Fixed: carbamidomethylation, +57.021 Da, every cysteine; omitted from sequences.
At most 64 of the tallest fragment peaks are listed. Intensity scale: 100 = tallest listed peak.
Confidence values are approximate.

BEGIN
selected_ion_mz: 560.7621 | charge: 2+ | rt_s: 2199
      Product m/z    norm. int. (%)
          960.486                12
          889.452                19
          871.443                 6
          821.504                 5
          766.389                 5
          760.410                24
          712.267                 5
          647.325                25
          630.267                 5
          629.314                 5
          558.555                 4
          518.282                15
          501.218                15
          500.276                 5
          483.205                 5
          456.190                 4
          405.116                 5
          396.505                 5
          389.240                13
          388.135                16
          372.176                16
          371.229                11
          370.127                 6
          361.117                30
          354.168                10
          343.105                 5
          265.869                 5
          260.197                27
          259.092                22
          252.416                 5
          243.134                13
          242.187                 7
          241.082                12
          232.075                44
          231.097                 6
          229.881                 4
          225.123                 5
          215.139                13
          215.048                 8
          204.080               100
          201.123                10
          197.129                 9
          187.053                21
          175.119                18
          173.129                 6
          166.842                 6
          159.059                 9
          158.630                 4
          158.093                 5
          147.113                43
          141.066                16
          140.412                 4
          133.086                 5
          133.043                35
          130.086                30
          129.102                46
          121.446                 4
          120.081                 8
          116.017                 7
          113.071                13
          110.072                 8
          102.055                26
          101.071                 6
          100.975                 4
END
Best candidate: CAELEEELK
Confidence: very likely
Modified residues: only the fixed ones; Elemental formula: C46H77N11O19S; Calculated monoisotopic mass: 1119.5118 Da; Mass error: -1.9 ppm; Bond coverage: 8 of 8
Marked peaks:
m/z 147.11: y1
m/z 260.20: y2
m/z 389.24: y3
m/z 518.28: y4
m/z 647.33: y5
m/z 760.41: y6
m/z 889.45: y7
m/z 960.49: y8
m/z 232.08: b2
m/z 361.12: b3
m/z 129.10: y1-H2O
m/z 130.09: y1-NH3
m/z 242.19: y2-H2O
m/z 371.23: y3-H2O
m/z 500.28: y4-H2O
m/z 629.31: y5-H2O
m/z 871.44: y7-H2O
m/z 343.11: b3-H2O
m/z 456.19: b4-H2O
m/z 133.04: a1
m/z 204.08: a2
m/z 215.14: int(EL-CO)
m/z 225.12: int(EL-H2O)
m/z 231.10: int(EE-CO)
m/z 241.08: int(EE-H2O)
m/z 243.13: int(EL)
m/z 259.09: int(EE)
m/z 354.17: int(ELE-H2O)
m/z 370.13: int(EEE-H2O)
m/z 372.18: int(ELE)
m/z 388.14: int(EEE)
m/z 501.22: int(ELEE)
m/z 102.06: Imm-E

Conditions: In terms of species, the sample is from Homo sapiens. Fragmentation by HCD.